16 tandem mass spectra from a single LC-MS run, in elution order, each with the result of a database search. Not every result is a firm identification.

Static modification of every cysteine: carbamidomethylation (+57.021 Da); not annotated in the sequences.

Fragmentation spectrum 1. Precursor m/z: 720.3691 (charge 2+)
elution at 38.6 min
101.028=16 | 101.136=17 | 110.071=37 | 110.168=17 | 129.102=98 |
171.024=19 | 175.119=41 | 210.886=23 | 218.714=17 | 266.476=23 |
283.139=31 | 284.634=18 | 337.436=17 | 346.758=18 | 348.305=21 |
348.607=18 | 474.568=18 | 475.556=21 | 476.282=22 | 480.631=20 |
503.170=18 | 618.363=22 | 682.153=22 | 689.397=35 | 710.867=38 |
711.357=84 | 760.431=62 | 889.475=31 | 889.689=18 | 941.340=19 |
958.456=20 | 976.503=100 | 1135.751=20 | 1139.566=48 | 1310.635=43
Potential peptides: {"KGNYSEAAAASLTR via the M+1 peak": "firm, 99%"}
Modified residues: none
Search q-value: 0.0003
Observed mass: 1438.724 Da (M+1 peak)
Peak annotations:
* 175.119 = y1+
* 283.139 = b3-NH3+
* 476.282 = y4+
* 618.363 = y6+
* 689.397 = y7+
* 710.867 = parent-H2O++
* 711.357 = parent-NH3++
* 760.431 = y8+
* 889.475 = y9+
* 976.503 = y10+
* 1139.566 = y11+
* 1310.635 = y13+

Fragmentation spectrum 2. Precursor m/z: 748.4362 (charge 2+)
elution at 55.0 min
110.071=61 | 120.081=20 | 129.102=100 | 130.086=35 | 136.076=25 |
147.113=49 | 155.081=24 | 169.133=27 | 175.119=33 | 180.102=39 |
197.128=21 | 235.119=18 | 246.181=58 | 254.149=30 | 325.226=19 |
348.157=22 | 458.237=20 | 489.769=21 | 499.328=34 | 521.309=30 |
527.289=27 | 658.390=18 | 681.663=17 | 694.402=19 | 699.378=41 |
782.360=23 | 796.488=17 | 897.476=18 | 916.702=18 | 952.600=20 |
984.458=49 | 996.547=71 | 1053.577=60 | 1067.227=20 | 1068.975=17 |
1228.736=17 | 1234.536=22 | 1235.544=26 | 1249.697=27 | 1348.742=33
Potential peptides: {"RATEQLPTVGPVVK via the M+1 peak": "firm, 99%"}
Modified residues: none
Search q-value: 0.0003
Observed mass: 1494.858 Da (M+1 peak)
Peak annotations:
* 129.102 = y1-H2O+
* 130.086 = y1-NH3+
* 147.113 = y1+
* 155.081 = int GP
* 169.133 = int PV-CO
* 197.128 = int PV
* 246.181 = y2+
* 254.149 = int VGP
* 458.237 = b4+
* 489.769 = b9-H2O++
* 499.328 = y5+
* 527.289 = b10++
* 699.378 = b6+
* 796.488 = y8+
* 897.476 = b8+
* 996.547 = b9+
* 1053.577 = b10+
* 1249.697 = b12+
* 1348.742 = b13+

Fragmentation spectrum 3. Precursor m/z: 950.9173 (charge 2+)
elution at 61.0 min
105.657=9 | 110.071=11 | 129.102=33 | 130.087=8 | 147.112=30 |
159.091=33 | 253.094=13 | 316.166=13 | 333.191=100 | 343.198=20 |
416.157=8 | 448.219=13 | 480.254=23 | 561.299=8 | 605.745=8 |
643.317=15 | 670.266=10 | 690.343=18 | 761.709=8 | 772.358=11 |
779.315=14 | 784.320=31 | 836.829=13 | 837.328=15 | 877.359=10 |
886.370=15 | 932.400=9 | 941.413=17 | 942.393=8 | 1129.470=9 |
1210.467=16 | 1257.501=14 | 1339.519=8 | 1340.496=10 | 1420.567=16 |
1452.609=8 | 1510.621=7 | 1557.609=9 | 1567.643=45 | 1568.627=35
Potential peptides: {"KVDHYECYDELDWK via the M+1 peak": "firm, 99%"}
Modified residues: only the fixed ones
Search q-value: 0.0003
Observed mass: 1899.820 Da (M+1 peak)
Peak annotations:
* 110.071 = H immonium
* 129.102 = y1-H2O+
* 130.087 = y1-NH3+
* 147.112 = y1+
* 159.091 = W immonium
* 253.094 = int DH
* 316.166 = y2-NH3+
* 333.191 = y2+
* 343.198 = b3+
* 416.157 = int DHY
* 448.219 = y3+
* 480.254 = b4+
* 561.299 = y4+
* 605.745 = b9++
* 643.317 = b5+
* 670.266 = b10++
* 690.343 = y5+
* 772.358 = b6+
* 779.315 = y11++
* 784.320 = b12++
* 836.829 = y12++
* 837.328 = y12++ iso1
* 877.359 = b13++
* 886.370 = y13++
* 932.400 = b7+
* 941.413 = parent-H2O++
* 1210.467 = b9+
* 1257.501 = y9+
* 1339.519 = b10+
* 1420.567 = y10+
* 1452.609 = b11+
* 1557.609 = y11+
* 1567.643 = b12+

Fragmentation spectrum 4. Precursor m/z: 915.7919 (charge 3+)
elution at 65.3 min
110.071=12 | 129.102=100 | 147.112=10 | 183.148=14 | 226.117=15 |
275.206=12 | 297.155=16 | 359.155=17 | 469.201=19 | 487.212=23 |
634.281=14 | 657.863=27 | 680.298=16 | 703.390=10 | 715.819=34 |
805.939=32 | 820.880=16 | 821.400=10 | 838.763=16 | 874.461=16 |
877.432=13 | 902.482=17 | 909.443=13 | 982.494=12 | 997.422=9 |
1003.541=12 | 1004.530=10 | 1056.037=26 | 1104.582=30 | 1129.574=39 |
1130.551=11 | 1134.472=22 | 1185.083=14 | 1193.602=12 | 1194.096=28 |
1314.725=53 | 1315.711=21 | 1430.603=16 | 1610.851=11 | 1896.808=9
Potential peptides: {"DDKQFFTDHPGAAPITTAQGEELKK via the M+1 peak": "firm, 99%"}
Modified residues: none
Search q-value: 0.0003
Observed mass: 2744.354 Da (M+1 peak)
Peak annotations:
* 110.071 = H immonium
* 129.102 = y1-H2O+
* 147.112 = y1+
* 226.117 = int PGA
* 275.206 = y2+
* 297.155 = int PGAA
* 359.155 = b3+
* 469.201 = b4-H2O+
* 487.212 = b4+
* 634.281 = b5+
* 657.863 = y12++
* 680.298 = b12++
* 703.390 = y6+
* 715.819 = b13++
* 805.939 = y16++
* 820.880 = b15++
* 838.763 = y23+++
* 874.461 = y17++
* 902.482 = y8+
* 909.443 = parent-H2O+++
* 982.494 = y19++
* 997.422 = b8+
* 1003.541 = y9+
* 1056.037 = y20++
* 1104.582 = y10+
* 1129.574 = y21++
* 1134.472 = b9+
* 1185.083 = y22-NH3++
* 1193.602 = y22++
* 1194.096 = y22++ iso1
* 1314.725 = y12+
* 1610.851 = y16+

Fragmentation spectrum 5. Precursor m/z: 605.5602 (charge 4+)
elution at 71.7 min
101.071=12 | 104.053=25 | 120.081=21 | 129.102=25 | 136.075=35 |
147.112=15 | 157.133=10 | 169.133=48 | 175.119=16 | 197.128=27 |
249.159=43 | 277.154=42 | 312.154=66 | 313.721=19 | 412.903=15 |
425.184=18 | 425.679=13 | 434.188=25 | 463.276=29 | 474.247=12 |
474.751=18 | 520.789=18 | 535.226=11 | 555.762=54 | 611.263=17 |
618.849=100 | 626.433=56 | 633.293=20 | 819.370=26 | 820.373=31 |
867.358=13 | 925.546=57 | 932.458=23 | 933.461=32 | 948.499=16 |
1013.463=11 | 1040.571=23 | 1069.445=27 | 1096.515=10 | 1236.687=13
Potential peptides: {"NGQHQSQSMAIPVDPSDPLLRK via the M+1 peak": "good, 90%"}
Modified residues: none
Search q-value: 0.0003
Observed mass: 2418.212 Da (M+1 peak)
Peak annotations:
* 101.071 = Q immonium
* 104.053 = M immonium
* 129.102 = y1-H2O+
* 147.112 = y1+
* 169.133 = int PV-CO
* 197.128 = int PV
* 312.154 = int PVD
* 313.721 = y5++
* 412.903 = y11+++
* 425.184 = b8-H2O++
* 425.679 = b8-NH3++
* 434.188 = b8++
* 463.276 = y8++
* 520.789 = y9++
* 535.226 = b10++
* 611.263 = int PVDPSD
* 618.849 = y11++
* 626.433 = y5+
* 925.546 = y8+
* 1040.571 = y9+
* 1069.445 = b10+
* 1236.687 = y11+

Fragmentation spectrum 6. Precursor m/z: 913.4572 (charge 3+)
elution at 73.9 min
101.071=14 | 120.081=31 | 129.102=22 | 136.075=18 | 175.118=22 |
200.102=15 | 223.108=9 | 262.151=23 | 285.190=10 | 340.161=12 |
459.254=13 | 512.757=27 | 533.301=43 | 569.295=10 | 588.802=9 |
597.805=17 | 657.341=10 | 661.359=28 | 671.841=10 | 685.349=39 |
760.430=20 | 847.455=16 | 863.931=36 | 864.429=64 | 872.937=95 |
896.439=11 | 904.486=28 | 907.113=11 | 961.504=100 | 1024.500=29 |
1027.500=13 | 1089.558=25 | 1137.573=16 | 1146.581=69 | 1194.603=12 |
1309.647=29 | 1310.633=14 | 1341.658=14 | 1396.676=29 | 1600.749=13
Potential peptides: {"AGALKDEPGGQLGFSYGQGGSVQGTISR via the M+1 peak": "firm, 99%"}
Modified residues: none
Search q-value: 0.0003
Observed mass: 2737.350 Da (M+1 peak)
Peak annotations:
* 101.071 = a2+
* 120.081 = F immonium
* 136.075 = Y immonium
* 175.118 = y1+
* 200.102 = b3+
* 262.151 = y2+
* 340.161 = int PGGQ
* 459.254 = y4-NH3+
* 512.757 = b11++
* 533.301 = y5+
* 569.295 = b12++
* 588.802 = b13-H2O++
* 597.805 = b13++
* 661.359 = y6+
* 685.349 = b7+
* 760.430 = y7+
* 847.455 = y8+
* 896.439 = b10+
* 904.486 = y9+
* 907.113 = parent-H2O+++
* 961.504 = y10+
* 1024.500 = b11+
* 1089.558 = y11+
* 1137.573 = b12+
* 1146.581 = y12+
* 1194.603 = b13+
* 1309.647 = y13+
* 1341.658 = b14+
* 1396.676 = y14+
* 1600.749 = y16+

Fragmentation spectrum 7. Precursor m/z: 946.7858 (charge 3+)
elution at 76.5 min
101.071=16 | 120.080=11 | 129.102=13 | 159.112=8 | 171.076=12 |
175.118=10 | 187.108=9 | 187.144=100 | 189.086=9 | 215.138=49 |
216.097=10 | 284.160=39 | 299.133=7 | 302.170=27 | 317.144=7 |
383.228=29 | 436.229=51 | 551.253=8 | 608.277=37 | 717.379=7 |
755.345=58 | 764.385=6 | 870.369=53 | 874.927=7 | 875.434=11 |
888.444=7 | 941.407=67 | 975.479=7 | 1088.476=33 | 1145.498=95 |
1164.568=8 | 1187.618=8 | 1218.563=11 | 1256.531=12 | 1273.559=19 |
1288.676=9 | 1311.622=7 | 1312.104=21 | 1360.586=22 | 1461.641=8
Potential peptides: {"TLSVSTQKPSSATSTSQGFADFGDGGFR via the M+2 peak": "firm, 99%"}
Modified residues: none
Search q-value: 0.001
Observed mass: 2837.336 Da (M+2 peak)
Peak annotations:
* 101.071 = Q immonium
* 120.080 = F immonium
* 159.112 = int SV-CO
* 171.076 = int ST-H2O
* 175.118 = y1+
* 187.108 = int SV
* 187.144 = a2+
* 189.086 = int ST
* 215.138 = b2+
* 216.097 = int SQ
* 284.160 = b3-H2O+
* 299.133 = int STQ-H2O
* 302.170 = b3+
* 317.144 = int STQ
* 383.228 = b4-H2O+
* 436.229 = y4+
* 551.253 = y5+
* 608.277 = y6+
* 717.379 = b7+
* 755.345 = y7+
* 870.369 = y8+
* 874.927 = b18++
* 875.434 = b18++ iso1
* 941.407 = y9+
* 975.479 = b20-NH3++
* 1088.476 = y10+
* 1145.498 = y11+
* 1187.618 = b12+
* 1218.563 = y24++
* 1256.531 = y12-NH3+
* 1273.559 = y12+
* 1288.676 = b13+
* 1360.586 = y13+
* 1461.641 = y14+

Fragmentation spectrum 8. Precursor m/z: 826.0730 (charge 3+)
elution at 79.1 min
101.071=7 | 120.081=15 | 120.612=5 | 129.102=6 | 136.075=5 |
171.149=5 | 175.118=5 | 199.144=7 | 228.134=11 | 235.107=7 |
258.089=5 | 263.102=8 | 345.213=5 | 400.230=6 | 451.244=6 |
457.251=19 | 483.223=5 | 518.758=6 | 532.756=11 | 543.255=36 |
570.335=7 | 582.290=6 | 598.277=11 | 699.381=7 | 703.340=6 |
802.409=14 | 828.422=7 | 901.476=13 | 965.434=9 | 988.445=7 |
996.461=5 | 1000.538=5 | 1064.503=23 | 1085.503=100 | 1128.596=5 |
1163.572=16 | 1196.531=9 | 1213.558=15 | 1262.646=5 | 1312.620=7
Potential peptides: {"FDPSKGEGFVVVQPCEEIGPQR via the M+1 peak": "firm, 99%"}
Modified residues: only the fixed ones
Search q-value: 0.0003
Observed mass: 2475.197 Da (M+1 peak)
Peak annotations:
* 101.071 = Q immonium
* 120.081 = F immonium
* 171.149 = int VV-CO
* 175.118 = y1+
* 199.144 = int VV
* 228.134 = int VQ
* 235.107 = a2+
* 258.089 = int PC
* 263.102 = b2+
* 400.230 = y3+
* 457.251 = y4+
* 483.223 = b9++
* 532.756 = b10++
* 543.255 = y9++
* 570.335 = y5+
* 582.290 = b11++
* 598.277 = y10-H2O++
* 699.381 = y6+
* 828.422 = y7+
* 965.434 = b9+
* 988.445 = y8+
* 1064.503 = b10+
* 1085.503 = y9+
* 1163.572 = b11+
* 1196.531 = y10-NH3+
* 1213.558 = y10+
* 1262.646 = b12+
* 1312.620 = y11+

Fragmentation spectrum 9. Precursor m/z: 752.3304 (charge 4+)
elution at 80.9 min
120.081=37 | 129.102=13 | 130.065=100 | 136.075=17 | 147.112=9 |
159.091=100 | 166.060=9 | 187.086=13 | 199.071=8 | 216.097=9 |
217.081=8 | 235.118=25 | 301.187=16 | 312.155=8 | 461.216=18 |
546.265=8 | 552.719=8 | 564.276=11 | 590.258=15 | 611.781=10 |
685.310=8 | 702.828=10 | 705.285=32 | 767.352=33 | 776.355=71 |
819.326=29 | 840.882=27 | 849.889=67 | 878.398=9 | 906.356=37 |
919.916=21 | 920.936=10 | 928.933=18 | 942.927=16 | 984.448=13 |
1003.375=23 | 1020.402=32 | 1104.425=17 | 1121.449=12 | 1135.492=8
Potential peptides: {"ESLPHPDDRVEFEFWTNSNDECGPK via the M+1 peak": "firm, 99%"}
Modified residues: only the fixed ones
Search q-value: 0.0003
Observed mass: 3005.292 Da (M+1 peak)
Peak annotations:
* 120.081 = F immonium
* 129.102 = y1-H2O+
* 147.112 = y1+
* 159.091 = W immonium
* 199.071 = b2-H2O+
* 216.097 = int TN
* 217.081 = b2+
* 235.118 = int PH
* 301.187 = y3+
* 312.155 = b3-H2O+
* 461.216 = y4+
* 546.265 = b5-H2O+
* 552.719 = y10-NH3++
* 564.276 = b5+
* 590.258 = y5+
* 702.828 = b12-H2O++
* 705.285 = y6+
* 767.352 = b13-H2O++
* 776.355 = b7+
* 819.326 = y7+
* 840.882 = b14-H2O++
* 849.889 = b14++
* 906.356 = y8+
* 942.927 = b15++
* 984.448 = b16-H2O++
* 1003.375 = y9-NH3+
* 1020.402 = y9+
* 1104.425 = y10-NH3+
* 1121.449 = y10+

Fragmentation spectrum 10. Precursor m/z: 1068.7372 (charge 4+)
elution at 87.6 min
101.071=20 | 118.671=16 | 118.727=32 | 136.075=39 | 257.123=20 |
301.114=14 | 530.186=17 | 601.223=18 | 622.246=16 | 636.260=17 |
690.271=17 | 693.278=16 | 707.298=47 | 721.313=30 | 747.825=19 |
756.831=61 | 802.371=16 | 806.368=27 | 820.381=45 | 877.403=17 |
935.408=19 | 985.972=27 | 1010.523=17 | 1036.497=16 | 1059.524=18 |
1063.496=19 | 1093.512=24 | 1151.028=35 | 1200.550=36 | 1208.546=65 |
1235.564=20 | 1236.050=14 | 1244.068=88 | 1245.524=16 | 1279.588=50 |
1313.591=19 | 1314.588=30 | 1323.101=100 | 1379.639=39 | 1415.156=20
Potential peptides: {"QGDYTAALDSYQQALSAADDNTSADEIAALHSNCSFAHLK via the M+2 peak": "good, 90%"}
Modified residues: only the fixed ones
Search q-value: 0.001
Observed mass: 4270.920 Da (M+2 peak)
Peak annotations:
* 101.071 = a1+
* 136.075 = Y immonium
* 257.123 = int QQ
* 301.114 = b3+
* 636.260 = b6+
* 690.271 = b7-NH3+
* 707.298 = b7+
* 802.371 = b8-H2O+
* 820.381 = b8+
* 935.408 = b9+
* 985.972 = y18++
* 1036.497 = y19++
* 1063.496 = y9+
* 1093.512 = y20++
* 1151.028 = y21++
* 1200.550 = y10+
* 1208.546 = y22++
* 1244.068 = y23++
* 1279.588 = y24++
* 1314.588 = y25-NH3++
* 1323.101 = y25++
* 1379.639 = y26++
* 1415.156 = y27++

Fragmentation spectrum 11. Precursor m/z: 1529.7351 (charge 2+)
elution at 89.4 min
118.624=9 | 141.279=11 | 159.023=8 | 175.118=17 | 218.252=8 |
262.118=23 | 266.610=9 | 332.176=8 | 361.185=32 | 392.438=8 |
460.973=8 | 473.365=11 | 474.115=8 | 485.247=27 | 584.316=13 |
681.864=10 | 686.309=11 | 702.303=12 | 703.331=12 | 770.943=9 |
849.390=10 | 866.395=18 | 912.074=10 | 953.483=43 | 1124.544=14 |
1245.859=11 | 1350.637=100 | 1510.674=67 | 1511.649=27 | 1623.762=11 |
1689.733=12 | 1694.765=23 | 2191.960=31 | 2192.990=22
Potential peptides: {"FNVVNEYPAESLALCPEGNPNSAVFYR via the M+1 peak": "good, 90%"}
Modified residues: only the fixed ones
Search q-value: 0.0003
Observed mass: 3057.456 Da (M+1 peak)
Peak annotations:
* 175.118 = y1+
* 262.118 = b2+
* 361.185 = b3+
* 485.247 = y3+
* 584.316 = y4+
* 686.309 = b6-NH3+
* 703.331 = b6+
* 849.390 = b7-NH3+
* 866.395 = b7+
* 953.483 = y8+
* 1124.544 = y10+
* 1350.637 = y12+
* 1510.674 = y13+
* 1623.762 = y14+
* 1694.765 = y15+

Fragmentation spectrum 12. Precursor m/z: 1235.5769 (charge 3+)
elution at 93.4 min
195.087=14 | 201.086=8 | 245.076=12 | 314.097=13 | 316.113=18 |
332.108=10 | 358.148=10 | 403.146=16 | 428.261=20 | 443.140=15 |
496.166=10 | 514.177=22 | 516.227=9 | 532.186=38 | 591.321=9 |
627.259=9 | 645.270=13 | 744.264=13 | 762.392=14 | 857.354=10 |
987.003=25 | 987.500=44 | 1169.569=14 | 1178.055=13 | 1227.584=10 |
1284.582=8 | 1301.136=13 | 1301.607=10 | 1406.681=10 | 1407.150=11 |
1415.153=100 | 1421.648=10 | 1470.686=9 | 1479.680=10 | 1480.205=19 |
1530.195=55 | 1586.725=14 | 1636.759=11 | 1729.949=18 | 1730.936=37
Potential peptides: {"ESDEAITEPMFVQLSYVQSQHDYMLGNYPVGR via the M+1 peak": "good, 90%"}
Modified residues: none
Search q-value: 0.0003
Observed mass: 3703.709 Da (M+1 peak)
Peak annotations:
* 201.086 = int EA
* 245.076 = int DE
* 314.097 = b3-H2O+
* 316.113 = int DEA
* 332.108 = b3+
* 403.146 = int SDEA
* 428.261 = y4+
* 443.140 = b4-H2O+
* 514.177 = b5-H2O+
* 532.186 = b5+
* 591.321 = y5+
* 627.259 = b6-H2O+
* 645.270 = b6+
* 762.392 = y7+
* 857.354 = b8-H2O+
* 1169.569 = y10+
* 1178.055 = y20++
* 1227.584 = y21++
* 1284.582 = y11+
* 1301.136 = y22++
* 1406.681 = y24-NH3++
* 1415.153 = y24++
* 1421.648 = y12+
* 1470.686 = y25-H2O++
* 1479.680 = y25++
* 1530.195 = y26++
* 1586.725 = y27++
* 1636.759 = y14+

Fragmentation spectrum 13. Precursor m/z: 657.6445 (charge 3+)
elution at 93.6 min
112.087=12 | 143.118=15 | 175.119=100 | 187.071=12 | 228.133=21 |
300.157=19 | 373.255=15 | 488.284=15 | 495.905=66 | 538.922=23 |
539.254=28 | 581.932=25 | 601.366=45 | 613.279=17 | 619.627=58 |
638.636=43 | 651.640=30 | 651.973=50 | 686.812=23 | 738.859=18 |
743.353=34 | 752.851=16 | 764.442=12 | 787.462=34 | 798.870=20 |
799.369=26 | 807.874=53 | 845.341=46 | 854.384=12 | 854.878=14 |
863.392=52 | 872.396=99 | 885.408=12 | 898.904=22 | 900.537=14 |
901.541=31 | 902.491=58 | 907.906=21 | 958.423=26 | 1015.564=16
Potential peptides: no confident match
Observed mass: 1969.912 Da

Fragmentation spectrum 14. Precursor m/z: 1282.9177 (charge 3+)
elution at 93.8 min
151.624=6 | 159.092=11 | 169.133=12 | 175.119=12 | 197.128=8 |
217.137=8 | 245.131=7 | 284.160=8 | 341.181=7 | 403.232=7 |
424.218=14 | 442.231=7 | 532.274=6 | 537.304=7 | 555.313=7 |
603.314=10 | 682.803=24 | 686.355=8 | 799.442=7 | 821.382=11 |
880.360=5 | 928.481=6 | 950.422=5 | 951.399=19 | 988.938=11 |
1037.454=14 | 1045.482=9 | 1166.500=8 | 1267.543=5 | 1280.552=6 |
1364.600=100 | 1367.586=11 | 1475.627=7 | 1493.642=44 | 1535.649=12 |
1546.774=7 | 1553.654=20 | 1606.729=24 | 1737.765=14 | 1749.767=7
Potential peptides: {"LMDYGYHAPTMSWPVSGTLMIEPTESESMAELDR via the M+2 peak": "firm, 99%"}
Modified residues: none
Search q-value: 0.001
Observed mass: 3845.731 Da (M+2 peak)
Peak annotations:
* 159.092 = W immonium
* 169.133 = int PV-CO
* 175.119 = y1+
* 197.128 = int PV
* 217.137 = a2+
* 245.131 = b2+
* 284.160 = int PVS
* 341.181 = int PVSG
* 403.232 = y3+
* 442.231 = int PVSGT
* 532.274 = y4+
* 555.313 = int PVSGTL
* 603.314 = y5+
* 682.803 = y12++
* 821.382 = y7+
* 880.360 = b7+
* 950.422 = y8+
* 951.399 = b8+
* 988.938 = b18-H2O++
* 1037.454 = y9+
* 1045.482 = b19-H2O++
* 1166.500 = y10+
* 1267.543 = y11+
* 1280.552 = b11+
* 1364.600 = y12+
* 1367.586 = b12+
* 1475.627 = y13-H2O+
* 1493.642 = y13+
* 1535.649 = b13-H2O+
* 1553.654 = b13+
* 1606.729 = y14+
* 1737.765 = y15+
* 1749.767 = b15+

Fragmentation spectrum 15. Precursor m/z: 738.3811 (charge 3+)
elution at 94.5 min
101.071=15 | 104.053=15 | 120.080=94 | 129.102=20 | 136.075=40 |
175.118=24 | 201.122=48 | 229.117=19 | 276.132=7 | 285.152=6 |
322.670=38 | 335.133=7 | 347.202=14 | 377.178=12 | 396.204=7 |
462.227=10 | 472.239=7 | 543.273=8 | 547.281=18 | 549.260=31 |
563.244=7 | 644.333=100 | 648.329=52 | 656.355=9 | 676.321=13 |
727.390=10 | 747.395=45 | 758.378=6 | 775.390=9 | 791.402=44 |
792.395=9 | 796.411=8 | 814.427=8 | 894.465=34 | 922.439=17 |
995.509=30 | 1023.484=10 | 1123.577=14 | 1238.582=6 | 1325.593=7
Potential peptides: {"DLKDALASFQQTFVVSDATR via the M+1 peak": "firm, 99%"}
Modified residues: none
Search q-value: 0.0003
Observed mass: 2212.121 Da (M+1 peak)
Peak annotations:
* 101.071 = Q immonium
* 120.080 = F immonium
* 175.118 = y1+
* 201.122 = a2+
* 229.117 = b2+
* 276.132 = int FQ
* 347.202 = y3+
* 377.178 = int QTF
* 462.227 = y4+
* 472.239 = b4+
* 543.273 = b5+
* 549.260 = y5+
* 648.329 = y6+
* 656.355 = b6+
* 727.390 = b7+
* 747.395 = y7+
* 796.411 = b8-H2O+
* 814.427 = b8+
* 894.465 = y8+
* 995.509 = y9+
* 1123.577 = y10+

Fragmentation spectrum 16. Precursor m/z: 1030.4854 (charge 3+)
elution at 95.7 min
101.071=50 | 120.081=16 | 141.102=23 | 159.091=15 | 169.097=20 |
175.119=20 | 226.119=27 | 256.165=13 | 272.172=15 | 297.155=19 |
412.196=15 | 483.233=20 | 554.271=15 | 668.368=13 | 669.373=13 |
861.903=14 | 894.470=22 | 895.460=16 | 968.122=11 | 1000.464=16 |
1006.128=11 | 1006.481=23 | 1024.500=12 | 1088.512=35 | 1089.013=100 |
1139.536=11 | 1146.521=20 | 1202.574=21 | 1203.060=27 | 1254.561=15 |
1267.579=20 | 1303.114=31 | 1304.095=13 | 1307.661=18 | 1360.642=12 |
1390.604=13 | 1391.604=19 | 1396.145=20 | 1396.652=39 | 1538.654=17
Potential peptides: {"APQWAELDPELDAIFHDDEPEGPELPR via the M+3 peak": "good, 90%"}
Modified residues: none
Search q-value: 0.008
Observed mass: 3088.434 Da (M+3 peak)
Peak annotations:
* 101.071 = Q immonium
* 120.081 = F immonium
* 141.102 = a2+
* 159.091 = W immonium
* 169.097 = b2+
* 175.119 = y1+
* 272.172 = y2+
* 297.155 = b3+
* 412.196 = int PQW
* 483.233 = b4+
* 554.271 = b5+
* 668.368 = y6+
* 669.373 = y6+ iso1
* 894.470 = y8+
* 1006.481 = y9-NH3+
* 1088.512 = y19++
* 1089.013 = y19++ iso1
* 1202.574 = y21++

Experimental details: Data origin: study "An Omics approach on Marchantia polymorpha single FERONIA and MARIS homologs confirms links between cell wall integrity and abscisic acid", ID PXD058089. organism=Marchantia polymorpha. Conditions of this sample: run type: fraction series; material: thallus with rhizoids; pooled conditions: Tak-1, Tak-2, Mpfer-1, Mpmri-1; extract: strong cation exchange fractionation; fraction: SCX fraction 8. Proteins were digested with trypsin. The fragmentation method was HCD, and the measurements were made on Q Exactive Plus.